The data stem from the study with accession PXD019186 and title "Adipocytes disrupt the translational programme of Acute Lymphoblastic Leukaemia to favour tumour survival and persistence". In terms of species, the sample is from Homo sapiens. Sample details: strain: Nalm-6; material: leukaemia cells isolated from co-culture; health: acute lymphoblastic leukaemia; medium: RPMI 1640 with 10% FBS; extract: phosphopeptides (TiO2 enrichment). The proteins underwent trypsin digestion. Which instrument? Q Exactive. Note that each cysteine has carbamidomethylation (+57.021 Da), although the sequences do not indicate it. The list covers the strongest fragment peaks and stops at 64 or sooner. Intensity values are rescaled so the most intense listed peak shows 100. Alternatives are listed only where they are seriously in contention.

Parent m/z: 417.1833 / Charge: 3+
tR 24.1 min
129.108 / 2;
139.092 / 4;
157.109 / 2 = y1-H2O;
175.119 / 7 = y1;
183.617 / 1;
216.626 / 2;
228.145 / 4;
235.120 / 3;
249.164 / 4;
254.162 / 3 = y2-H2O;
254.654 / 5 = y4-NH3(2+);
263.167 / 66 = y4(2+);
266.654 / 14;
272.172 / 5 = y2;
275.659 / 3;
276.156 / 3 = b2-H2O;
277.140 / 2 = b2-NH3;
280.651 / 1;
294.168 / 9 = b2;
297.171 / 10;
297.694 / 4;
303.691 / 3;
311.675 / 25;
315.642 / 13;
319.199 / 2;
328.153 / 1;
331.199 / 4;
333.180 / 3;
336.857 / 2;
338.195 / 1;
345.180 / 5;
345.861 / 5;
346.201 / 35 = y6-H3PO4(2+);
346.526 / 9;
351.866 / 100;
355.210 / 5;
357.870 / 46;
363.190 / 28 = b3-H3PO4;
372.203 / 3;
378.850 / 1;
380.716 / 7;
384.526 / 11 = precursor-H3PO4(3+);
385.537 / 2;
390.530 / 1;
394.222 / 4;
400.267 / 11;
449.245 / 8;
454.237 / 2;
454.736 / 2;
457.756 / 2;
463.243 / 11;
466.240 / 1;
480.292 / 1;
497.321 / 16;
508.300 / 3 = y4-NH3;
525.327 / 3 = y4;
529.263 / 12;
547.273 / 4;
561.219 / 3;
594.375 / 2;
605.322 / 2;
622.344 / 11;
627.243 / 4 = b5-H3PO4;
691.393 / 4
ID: RHS(ph)PS(ph)PRPR (0.99)
Modified residues: phosphorylation on S3 and phosphorylation on S5; Calculated monoisotopic mass: 1248.5278 Da; Bond coverage: 4 of 8; Protein: Serine/arginine repetitive matrix protein 1 (SRRM1, Q8IYB3); Protein positions: 681-689; Taxon: Homo sapiens; Neutral mass: 1248.528 Da